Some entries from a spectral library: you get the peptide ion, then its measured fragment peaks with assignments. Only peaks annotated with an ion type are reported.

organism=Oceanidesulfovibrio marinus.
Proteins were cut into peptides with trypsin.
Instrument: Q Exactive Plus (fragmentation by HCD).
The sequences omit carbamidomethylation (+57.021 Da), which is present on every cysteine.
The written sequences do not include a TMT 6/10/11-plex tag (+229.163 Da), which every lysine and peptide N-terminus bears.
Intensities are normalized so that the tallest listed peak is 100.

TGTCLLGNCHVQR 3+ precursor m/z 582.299
110.071 | 32 = immonium H
112.087 | 15 = immonium R-NH3
133.043 | 35 = immonium C(cam)
158.092 | 12 = y(1)-NH3
175.119 | 93 = y(1)
230.170 | 60 = tag ion
270.156 | 10 = y(4)++
303.176 | 32 = y(2)
402.243 | 25 = y(3)
435.703 | 18 = y(7)++
471.276 | 11 = b(3)-H2O
489.287 | 23 = b(3)
492.244 | 14 = y(8)++
539.303 | 22 = y(4)
649.317 | 100 = b(4)
699.333 | 13 = y(5)
734.407 | 15 = a(5)
762.402 | 62 = b(5)
813.377 | 21 = y(6)
870.398 | 93 = y(7)
875.484 | 11 = b(6)
983.485 | 26 = y(8)
Assignment confidence: 99%

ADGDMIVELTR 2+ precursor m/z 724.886
102.055 | 10 = immonium E
158.092 | 14 = y(1)-NH3
175.119 | 100 = y(1)
215.139 | 8 = int. LT
229.118 | 11 = int. VE
230.170 | 72 = tag ion
259.140 | 31 = y(2)-NH3
273.212 | 14 = a(1)
276.167 | 12 = y(2)
301.207 | 31 = b(1)
372.224 | 13 = y(3)-NH3
389.250 | 51 = y(3)
416.233 | 77 = b(2)
588.282 | 73 = b(4)
617.363 | 8 = y(5)
715.878 | 24 = precursor-H2O++
719.324 | 26 = b(5)
832.407 | 49 = b(6)
861.486 | 52 = y(7)
931.473 | 25 = b(7)
1033.532 | 40 = y(9)
1060.518 | 43 = b(8)
1148.555 | 16 = y(10)
1173.596 | 11 = b(9)
Assignment confidence: 99%

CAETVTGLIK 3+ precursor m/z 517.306
102.055 | 3 = immonium E
143.118 | 7 = int. GL-CO
159.076 | 8 = int. TG
171.113 | 3 = int. GL
173.128 | 4 = int. TV-CO
183.113 | 5 = int. TV-H2O
201.123 | 4 = int. TV
230.170 | 23 = tag ion
245.183 | 5 = y(2)++
272.160 | 7 = int. TGL
376.275 | 100 = y(1)
390.200 | 3 = b(1)
461.238 | 8 = b(2)
489.359 | 83 = y(2)
590.279 | 24 = b(3)
602.443 | 11 = y(3)
659.465 | 28 = y(4)
663.332 | 5 = a(4)
673.317 | 22 = b(4)-H2O
691.328 | 49 = b(4)
760.513 | 17 = y(5)
762.399 | 5 = a(5)
772.386 | 4 = b(5)-H2O
790.396 | 17 = b(5)
859.575 | 2 = y(6)
891.441 | 5 = b(6)
930.453 | 5 = b(7)-H2O
948.465 | 23 = b(7)
1061.550 | 4 = b(8)
Assignment confidence: 99%

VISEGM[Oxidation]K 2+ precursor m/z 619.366
230.170 | 13 = tag ion
301.243 | 6 = a(1)
329.238 | 8 = b(1)
376.275 | 4 = y(1)
442.322 | 4 = b(2)
516.334 | 2 = y(3)-CH4SO
580.330 | 1 = y(3)
587.366 | 100 = precursor-CH4SO++
610.360 | 1 = precursor-H2O++
658.397 | 2 = b(4)
732.409 | 2 = y(5)-CH4SO
796.406 | 1 = y(5)
845.493 | 3 = y(6)-CH4SO
909.489 | 2 = y(6)
Assignment confidence: 99%

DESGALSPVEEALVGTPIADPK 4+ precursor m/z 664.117
159.076 | 2 = int. GT
169.133 | 9 = int. PV-CO
183.149 | 19 = int. PI-CO
185.092 | 2 = int. SP
197.128 | 6 = int. PV
201.123 | 2 = int. LS
211.144 | 11 = int. PI
230.170 | 4 = tag ion
237.168 | 20 = y(2)++
259.092 | 4 = int. EE
282.181 | 5 = int. PIA
294.681 | 2 = y(3)++
312.118 | 2 = int. EEA-H2O
314.171 | 2 = int. EAL
326.171 | 14 = int. PVE
330.129 | 5 = int. EEA
376.275 | 10 = y(1)
397.208 | 14 = int. PIAD
413.203 | 2 = int. SPVE
435.268 | 20 = y(6)++
443.213 | 2 = int. EEAL
455.213 | 13 = int. PVEE
473.328 | 100 = y(2)
474.235 | 2 = b(2)
505.298 | 2 = y(8)-H2O++
526.250 | 8 = int. PVEEA
561.272 | 2 = b(3)
588.355 | 13 = y(3)
618.293 | 8 = b(4)
639.335 | 7 = int. PVEEAL
659.392 | 15 = y(4)
661.336 | 3 = a(5)
689.330 | 33 = b(5)
772.476 | 3 = y(5)
774.418 | 2 = a(6)
802.414 | 22 = b(6)
861.453 | 2 = a(7)
869.529 | 10 = y(6)
871.436 | 10 = b(7)-H2O
889.446 | 30 = b(7)
1009.587 | 2 = y(8)-H2O
1027.598 | 3 = y(8)
1085.567 | 4 = b(9)
Assignment confidence: 99%